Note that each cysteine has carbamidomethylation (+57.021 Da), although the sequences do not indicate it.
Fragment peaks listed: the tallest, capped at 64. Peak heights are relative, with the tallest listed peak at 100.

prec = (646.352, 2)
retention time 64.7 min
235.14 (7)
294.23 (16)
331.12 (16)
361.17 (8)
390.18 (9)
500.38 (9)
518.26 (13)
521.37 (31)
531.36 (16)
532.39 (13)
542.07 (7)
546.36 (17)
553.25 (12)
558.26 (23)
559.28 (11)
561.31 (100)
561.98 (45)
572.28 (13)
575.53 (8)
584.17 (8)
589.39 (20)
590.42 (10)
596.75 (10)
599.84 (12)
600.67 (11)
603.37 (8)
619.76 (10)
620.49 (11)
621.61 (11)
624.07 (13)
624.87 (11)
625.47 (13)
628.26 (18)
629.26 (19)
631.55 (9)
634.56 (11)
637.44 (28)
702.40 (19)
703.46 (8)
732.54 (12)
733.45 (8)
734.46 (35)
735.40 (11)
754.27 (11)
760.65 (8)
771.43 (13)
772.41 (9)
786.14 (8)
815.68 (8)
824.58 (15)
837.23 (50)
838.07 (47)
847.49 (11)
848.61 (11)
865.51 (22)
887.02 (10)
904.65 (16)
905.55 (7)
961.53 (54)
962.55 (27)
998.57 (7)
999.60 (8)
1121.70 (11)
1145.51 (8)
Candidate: GLCGGLNVNLFK
Certainty: very strong, 99%
Runners-up: n/a
Theoretical neutral mass: 1290.6754 Da | Share of listed intensity explained: 42% | Cleavages seen: 9 of 11 | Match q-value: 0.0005 | Neutral mass: 1290.689 Da | Order not fixed by the main ion series: G1-L2, N9-L10
Ions assigned:
235.14 (7) (?)
294.23 (16) (y2)
331.12 (16) (b3)
361.17 (8) (?)
390.18 (9) (?)
500.38 (9) (?)
518.26 (13) (?)
521.37 (31) (y4)
531.36 (16) (?)
532.39 (13) (?)
542.07 (7) (?)
546.36 (17) (?)
553.25 (12) (?)
558.26 (23) (b6)
559.28 (11) (b6 isotope)
561.31 (100) (y10++)
561.98 (45) (?)
572.28 (13) (?)
575.53 (8) (?)
584.17 (8) (?)
589.39 (20) (?)
590.42 (10) (?)
596.75 (10) (?)
599.84 (12) (?)
600.67 (11) (?)
603.37 (8) (y5-NH3)
619.76 (10) (?)
620.49 (11) (y5)
621.61 (11) (?)
624.07 (13) (?)
624.87 (11) (?)
625.47 (13) (?)
628.26 (18) (?)
629.26 (19) (?)
631.55 (9) (?)
634.56 (11) (?)
637.44 (28) (parent-H2O++)
702.40 (19) (?)
703.46 (8) (?)
732.54 (12) (?)
733.45 (8) (?)
734.46 (35) (y6)
735.40 (11) (y6 isotope)
754.27 (11) (?)
760.65 (8) (?)
771.43 (13) (b8)
772.41 (9) (?)
786.14 (8) (?)
815.68 (8) (?)
824.58 (15) (?)
837.23 (50) (?)
838.07 (47) (?)
847.49 (11) (y7)
848.61 (11) (?)
865.51 (22) (?)
887.02 (10) (?)
904.65 (16) (y8)
905.55 (7) (y8 isotope)
961.53 (54) (y9)
962.55 (27) (y9 isotope)
998.57 (7) (b10)
999.60 (8) (?)
1121.70 (11) (y10)
1145.51 (8) (b11)

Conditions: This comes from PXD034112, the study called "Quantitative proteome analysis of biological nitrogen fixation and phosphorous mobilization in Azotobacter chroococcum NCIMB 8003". The sample: organism: Azotobacter chroococcum; strain: NCIMB 8003; material: cells. The enzyme used for digestion was trypsin. Spectra were acquired by CID fragmentation; the instrument was Orbitrap Fusion. MS2 resolution: low (0.5 m/z tolerance).